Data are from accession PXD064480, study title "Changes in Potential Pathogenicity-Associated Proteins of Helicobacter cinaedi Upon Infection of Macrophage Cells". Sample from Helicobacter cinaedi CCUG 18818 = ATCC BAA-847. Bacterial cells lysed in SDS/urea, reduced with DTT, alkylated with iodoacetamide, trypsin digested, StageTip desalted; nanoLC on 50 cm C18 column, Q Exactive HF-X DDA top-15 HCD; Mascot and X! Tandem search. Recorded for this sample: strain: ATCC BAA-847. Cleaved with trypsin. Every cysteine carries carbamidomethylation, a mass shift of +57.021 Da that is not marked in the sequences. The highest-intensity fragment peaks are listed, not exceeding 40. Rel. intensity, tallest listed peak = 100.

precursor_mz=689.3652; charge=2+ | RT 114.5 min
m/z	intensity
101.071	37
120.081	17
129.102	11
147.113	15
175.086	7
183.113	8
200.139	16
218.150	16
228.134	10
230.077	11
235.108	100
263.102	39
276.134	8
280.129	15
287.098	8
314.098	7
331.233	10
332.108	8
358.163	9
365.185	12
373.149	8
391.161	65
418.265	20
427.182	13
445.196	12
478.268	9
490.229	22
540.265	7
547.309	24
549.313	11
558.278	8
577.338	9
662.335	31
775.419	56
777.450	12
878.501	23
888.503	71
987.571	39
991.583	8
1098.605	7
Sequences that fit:
1) DFQVILDESLAK (confident)
Molecular formula: C62H100N14O21 | Theoretical neutral mass: 1376.7187 Da | Error: -2.1 ppm | Bonds covered: 10 of 11 | Organism: Helicobacter cinaedi
Labelled peaks:
mz,ion
101.071,imm(Q)
120.081,imm(F)
129.102,y(1)-H2O+
147.113,y(1)+
200.139,y(2)-H2O+
218.150,y(2)+
228.134,int QV
235.108,a(2)+
263.102,b(2)+
276.134,int FQ
314.098,int DES-H2O
331.233,y(3)+
332.108,int DES
358.163,int LDE
373.149,b(3)-H2O+
391.161,b(3)+
418.265,y(4)+
445.196,int LDES
490.229,b(4)+
547.309,y(5)+
549.313,y(10)-H2O++
662.335,y(6)+
775.419,y(7)+
888.503,y(8)+
987.571,y(9)+
1098.605,y(10)-NH3+